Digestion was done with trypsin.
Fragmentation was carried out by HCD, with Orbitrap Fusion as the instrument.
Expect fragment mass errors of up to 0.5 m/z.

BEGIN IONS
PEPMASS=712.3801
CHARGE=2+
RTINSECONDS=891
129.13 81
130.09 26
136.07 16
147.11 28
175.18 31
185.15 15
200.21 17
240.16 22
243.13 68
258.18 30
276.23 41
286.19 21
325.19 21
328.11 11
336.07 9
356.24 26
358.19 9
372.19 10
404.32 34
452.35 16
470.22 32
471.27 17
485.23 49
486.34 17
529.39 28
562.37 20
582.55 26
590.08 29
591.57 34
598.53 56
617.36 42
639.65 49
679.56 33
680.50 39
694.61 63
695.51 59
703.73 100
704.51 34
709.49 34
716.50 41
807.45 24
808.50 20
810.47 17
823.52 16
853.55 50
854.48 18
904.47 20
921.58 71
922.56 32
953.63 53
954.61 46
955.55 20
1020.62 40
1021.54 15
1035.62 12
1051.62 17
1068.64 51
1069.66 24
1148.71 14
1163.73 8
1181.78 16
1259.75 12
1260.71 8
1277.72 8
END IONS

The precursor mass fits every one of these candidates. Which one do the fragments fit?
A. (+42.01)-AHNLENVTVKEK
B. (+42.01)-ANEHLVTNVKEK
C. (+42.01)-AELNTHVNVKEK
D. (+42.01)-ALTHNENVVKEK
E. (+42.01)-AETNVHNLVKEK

Select C ((+42.01)-AELNTHVNVKEK). Totals of matched b and y ions: 9 for A, 11 for B, 19 for C, 10 for D and 13 for E.

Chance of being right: 99%
Identified fragments:
mz,ion
147.11,y1
276.23,y2
404.32,y3
617.36,y5
716.50,y6
853.55,y7
954.61,y8
1068.64,y9
1181.78,y10
591.57,y10^2+
243.13,b2
356.24,b3
470.22,b4
807.45,b7
921.58,b8
1020.62,b9
1148.71,b10
1277.72,b11
129.13,y1-18
1051.62,y9-17
1163.73,y10-18
582.55,y10-18^2+
452.35,b4-18
904.47,b8-17
1259.75,b11-18
328.11,a3
703.73,prec-18^2+
854.48,y7 13C
922.56,b8 13C
955.55,y8 13C
1021.54,b9 13C
1069.66,y9 13C